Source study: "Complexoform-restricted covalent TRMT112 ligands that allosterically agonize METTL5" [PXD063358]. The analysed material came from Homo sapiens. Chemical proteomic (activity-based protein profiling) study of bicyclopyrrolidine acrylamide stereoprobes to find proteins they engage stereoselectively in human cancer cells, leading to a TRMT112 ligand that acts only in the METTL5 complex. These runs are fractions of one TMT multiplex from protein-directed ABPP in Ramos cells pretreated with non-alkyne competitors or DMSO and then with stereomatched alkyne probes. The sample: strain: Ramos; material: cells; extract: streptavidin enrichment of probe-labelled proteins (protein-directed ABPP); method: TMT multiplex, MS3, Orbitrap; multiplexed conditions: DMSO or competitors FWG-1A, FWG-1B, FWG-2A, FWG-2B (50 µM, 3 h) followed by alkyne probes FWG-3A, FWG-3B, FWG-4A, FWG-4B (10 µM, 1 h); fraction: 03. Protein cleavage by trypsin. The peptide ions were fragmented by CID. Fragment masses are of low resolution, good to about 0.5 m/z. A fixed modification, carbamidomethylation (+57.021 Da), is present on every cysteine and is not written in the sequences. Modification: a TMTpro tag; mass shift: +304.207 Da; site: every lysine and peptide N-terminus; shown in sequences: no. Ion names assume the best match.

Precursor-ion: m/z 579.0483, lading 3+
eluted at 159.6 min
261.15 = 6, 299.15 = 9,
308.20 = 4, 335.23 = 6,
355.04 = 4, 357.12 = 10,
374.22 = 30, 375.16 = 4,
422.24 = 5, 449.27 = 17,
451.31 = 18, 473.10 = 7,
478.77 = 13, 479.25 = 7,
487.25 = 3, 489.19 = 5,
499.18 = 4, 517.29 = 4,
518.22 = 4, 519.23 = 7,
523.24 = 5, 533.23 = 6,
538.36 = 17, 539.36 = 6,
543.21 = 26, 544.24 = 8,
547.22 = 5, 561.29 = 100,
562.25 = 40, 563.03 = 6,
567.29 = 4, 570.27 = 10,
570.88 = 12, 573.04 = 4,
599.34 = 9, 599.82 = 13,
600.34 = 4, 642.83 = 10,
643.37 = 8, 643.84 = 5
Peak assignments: {"451.31": "y1 +K", "538.36": "y2 +S", "517.29": "b2 +LV", "478.77": "b6(2+)", "543.21": "b7(2+) +Q", "599.82": "b8(2+) +L", "642.83": "b9(2+) +S", "539.36": "y2 isotope"}
Best candidate: LVVNLLQLSK, 80%; ALKYLSK, 10%
More than one peptide fits the precursor and some of the fragments.
Measured neutral mass: 1734.123 Da